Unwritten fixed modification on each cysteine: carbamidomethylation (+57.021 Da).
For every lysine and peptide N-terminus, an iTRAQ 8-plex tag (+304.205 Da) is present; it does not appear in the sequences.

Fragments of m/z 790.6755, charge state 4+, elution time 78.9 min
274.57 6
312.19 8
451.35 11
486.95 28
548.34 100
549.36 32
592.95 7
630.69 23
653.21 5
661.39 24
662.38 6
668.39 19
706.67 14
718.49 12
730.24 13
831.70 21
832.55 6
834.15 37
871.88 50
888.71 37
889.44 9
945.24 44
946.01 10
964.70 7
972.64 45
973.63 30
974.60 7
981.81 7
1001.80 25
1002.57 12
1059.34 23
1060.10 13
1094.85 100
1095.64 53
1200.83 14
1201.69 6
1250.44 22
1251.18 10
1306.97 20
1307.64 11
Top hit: YTQHQQDDDLLNLIDAPDVLPK (prob. 99%)
Mods: only the fixed ones; Molecular formula: C126[13C]14H223N35[15N]2O45; Calculated mass: 3158.6709 Da; Error: +0.6 ppm; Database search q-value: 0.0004; Source protein: Rhophilin-2 (Rhpn2, D4A8N7); Neutral mass: 3158.673 Da; Order taken from the database: Y1-D9, P17-D18
Annotation: 548.34 = y2 | 1094.85 = b16^2 | 972.64 = y6 | 945.24 = b13^2 | 888.71 = b12^2 | 549.36 = y2 isotope | 973.63 = y6 isotope | 486.95 = y6^2 | 1001.80 = b14^2 | 661.39 = y3 | 1059.34 = b15^2 | 1250.44 = b19^2 | 831.70 = b11^2 | 1306.97 = b20^2 | 1200.83 = b18^2 | 718.49 = b9^2 | 451.35 = y1 | 274.57 = y2^2 | 662.38 = y3 isotope

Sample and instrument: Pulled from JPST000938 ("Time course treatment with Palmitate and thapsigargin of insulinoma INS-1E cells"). Origin (species): Rattus rattus. The digestion used trypsin. The measurements used LTQ Orbitrap Velos as the mass spectrometer and CID for fragmentation. Fragment m/z values are accurate only to about 0.5.